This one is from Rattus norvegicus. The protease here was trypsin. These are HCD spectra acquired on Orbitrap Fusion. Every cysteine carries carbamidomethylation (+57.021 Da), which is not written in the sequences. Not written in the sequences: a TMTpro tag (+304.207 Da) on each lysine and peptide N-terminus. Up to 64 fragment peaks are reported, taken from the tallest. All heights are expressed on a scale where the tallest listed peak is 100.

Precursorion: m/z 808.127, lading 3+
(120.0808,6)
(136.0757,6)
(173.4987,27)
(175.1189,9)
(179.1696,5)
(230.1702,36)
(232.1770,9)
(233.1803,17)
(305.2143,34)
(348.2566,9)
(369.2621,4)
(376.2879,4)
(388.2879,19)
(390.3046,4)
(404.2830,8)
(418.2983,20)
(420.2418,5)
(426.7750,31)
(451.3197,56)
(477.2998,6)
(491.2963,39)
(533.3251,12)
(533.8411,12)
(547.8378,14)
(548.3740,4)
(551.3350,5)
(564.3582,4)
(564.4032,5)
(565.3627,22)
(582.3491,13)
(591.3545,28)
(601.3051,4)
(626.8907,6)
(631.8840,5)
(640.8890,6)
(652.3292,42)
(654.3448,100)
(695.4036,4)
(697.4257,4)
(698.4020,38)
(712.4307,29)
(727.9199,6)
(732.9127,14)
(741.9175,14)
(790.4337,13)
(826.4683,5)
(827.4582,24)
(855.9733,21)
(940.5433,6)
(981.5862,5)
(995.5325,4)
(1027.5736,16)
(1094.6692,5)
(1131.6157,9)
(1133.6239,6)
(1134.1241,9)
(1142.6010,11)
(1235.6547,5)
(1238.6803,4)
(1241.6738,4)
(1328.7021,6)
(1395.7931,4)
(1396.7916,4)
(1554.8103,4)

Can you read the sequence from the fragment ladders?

In neutral form, the 3+ precursor at m/z 808.127 has a mass of 2421.359 Da.

y series (read from the C-terminus; start 19.018, water plus a proton):
y1 451.3197: +432.3019 = K(+304.21)
y2 565.3627: +114.0430 = N
y3 712.4307: +147.0680 = F
y4 827.4582: +115.0275 = D
y5 940.5433: +113.0851 = L/I
y6 1027.5736: +87.0303 = S
y7 1142.6010: +115.0274 = D
y8 1241.6738: +99.0728 = V
y9 1328.7021: +87.0283 = S
MH+ - last y ion: 1093.66 = an open gap

The b series is read from the N-terminus and starts from a proton (1.007):
b? 981.5862: +980.5789 = an open gap
b? 1094.6692: +113.0830 = L/I
b? 1395.7931: +301.1239 = possibly D + W (order not shown)

That gives <980.5789>LSVDSLDFNK; these steps do not settle the rest. L stands for leucine or isoleucine, which have the same mass.

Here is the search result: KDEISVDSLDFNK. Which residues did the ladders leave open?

Gap 980.5789 -> (tmtpro)-K(tmtpro)DE (980.579)
The whole peptide comes to 2421.357 Da, against 2421.359 measured.

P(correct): 99%
Ions assigned: 120.0808 [immonium F]; 305.2143 [tag ion]; 369.2621 [b1^2]; 426.7750 [b2^2]; 451.3197 [y1]; 491.2963 [b3^2]; 547.8378 [b4^2]; 565.3627 [y2]; 582.3491 [b5-H2O^2]; 591.3545 [b5^2]; 631.8840 [b6-H2O^2]; 640.8890 [b6^2]; 695.4036 [y3-NH3]; 698.4020 [b7^2]; 712.4307 [y3]; 732.9127 [b8-H2O^2]; 741.9175 [b8^2]; 827.4582 [y4]; 855.9733 [b10^2]; 940.5433 [y5]; 981.5862 [b3]; 1027.5736 [y6]; 1094.6692 [b4]; 1142.6010 [y7]; 1241.6738 [y8]; 1328.7021 [y9]; 1395.7931 [b7]; 1396.7916 [b7 M+1]